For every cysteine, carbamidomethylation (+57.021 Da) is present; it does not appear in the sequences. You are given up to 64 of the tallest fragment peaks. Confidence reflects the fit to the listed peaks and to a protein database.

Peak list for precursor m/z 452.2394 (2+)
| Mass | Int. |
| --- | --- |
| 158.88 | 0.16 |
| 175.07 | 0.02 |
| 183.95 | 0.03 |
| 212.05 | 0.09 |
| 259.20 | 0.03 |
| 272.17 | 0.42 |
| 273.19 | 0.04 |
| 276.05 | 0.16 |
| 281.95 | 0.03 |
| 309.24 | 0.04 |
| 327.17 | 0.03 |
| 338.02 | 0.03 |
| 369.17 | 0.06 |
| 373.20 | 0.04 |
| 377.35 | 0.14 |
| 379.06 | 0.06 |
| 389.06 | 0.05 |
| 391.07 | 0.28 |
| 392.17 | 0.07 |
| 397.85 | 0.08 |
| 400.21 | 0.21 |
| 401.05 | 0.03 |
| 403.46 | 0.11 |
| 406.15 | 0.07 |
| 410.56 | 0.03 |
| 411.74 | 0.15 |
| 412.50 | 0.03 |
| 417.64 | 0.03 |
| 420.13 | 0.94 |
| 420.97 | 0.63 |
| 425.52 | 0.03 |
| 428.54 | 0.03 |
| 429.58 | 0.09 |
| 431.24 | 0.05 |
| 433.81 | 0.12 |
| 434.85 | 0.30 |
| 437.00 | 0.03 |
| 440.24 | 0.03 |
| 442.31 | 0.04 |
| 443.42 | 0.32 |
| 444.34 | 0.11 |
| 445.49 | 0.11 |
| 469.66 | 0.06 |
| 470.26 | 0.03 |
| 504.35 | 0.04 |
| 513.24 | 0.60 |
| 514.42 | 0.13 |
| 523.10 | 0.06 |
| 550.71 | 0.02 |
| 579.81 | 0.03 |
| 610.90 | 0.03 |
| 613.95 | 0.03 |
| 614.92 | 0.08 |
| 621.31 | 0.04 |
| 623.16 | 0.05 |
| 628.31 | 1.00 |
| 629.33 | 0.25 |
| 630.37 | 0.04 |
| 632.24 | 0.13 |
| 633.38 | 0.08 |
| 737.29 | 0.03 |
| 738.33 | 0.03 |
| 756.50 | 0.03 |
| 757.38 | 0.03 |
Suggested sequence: M(ox)KDLQPR
Confidence: confident
Close rivals: nothing close
Calculated monoisotopic mass: 902.4644 Da
Precursor mass error: -0.2 ppm
Intensity explained: 45%
Cleavages seen: 5 of 6
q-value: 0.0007
Observed mass: 902.464 Da
Order not shown by the fragments: M1-K2
Peak labels: y1 175.07, y2 272.17, y3 400.21, y4 513.24, y5 628.31, b2 276.05, b3 391.07, b5 632.24, y6-H2O 738.33, p-H2O(2+) 443.42, b3 iso1 392.17, y3 iso1 401.05, y4 iso1 514.42, y5 iso1 629.33

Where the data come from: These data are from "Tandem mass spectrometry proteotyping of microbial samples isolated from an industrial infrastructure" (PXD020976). Protein cleavage by trypsin. Acquisition instrument: LTQ Orbitrap. Fragments were measured at unit resolution, so match them within 0.5 m/z.